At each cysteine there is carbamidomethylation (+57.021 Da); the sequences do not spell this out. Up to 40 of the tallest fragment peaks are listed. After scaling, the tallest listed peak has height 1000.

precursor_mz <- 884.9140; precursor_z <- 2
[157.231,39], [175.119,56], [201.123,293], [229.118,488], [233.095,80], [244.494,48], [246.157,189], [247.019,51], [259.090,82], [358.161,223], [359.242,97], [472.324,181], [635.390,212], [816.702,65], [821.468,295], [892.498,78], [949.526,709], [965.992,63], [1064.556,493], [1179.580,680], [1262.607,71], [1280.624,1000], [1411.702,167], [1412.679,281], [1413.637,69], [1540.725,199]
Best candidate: VEEMTDDGAWYLIAR [0.99]
Modified residues: none
Theoretical neutral mass: 1767.8138 Da
Precursor error: -0.2 ppm
Cleavages seen: 13 of 14
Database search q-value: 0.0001
Observed mass: 1767.813 Da
Order taken from the database: V1-E2
Interpreted peaks:
[157.231,39] "?", [175.119,56] "y1", [201.123,293] "a2", [229.118,488] "b2", [233.095,80] "int MT", [244.494,48] "?", [246.157,189] "y2", [247.019,51] "?", [259.090,82] "int EE", [358.161,223] "b3", [359.242,97] "y3", [472.324,181] "y4", [635.390,212] "y5", [816.702,65] "?", [821.468,295] "y6", [892.498,78] "y7", [949.526,709] "y8", [965.992,63] "?", [1064.556,493] "y9", [1179.580,680] "y10", [1262.607,71] "y11-H2O", [1280.624,1000] "y11", [1411.702,167] "?", [1412.679,281] "?", [1413.637,69] "?", [1540.725,199] "y13"

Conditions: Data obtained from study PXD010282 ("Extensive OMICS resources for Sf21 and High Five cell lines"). The study's record names Spodoptera frugiperda and Trichoplusia ni. Digestion enzyme: trypsin. Note that fragments of known charge are reported as if singly charged.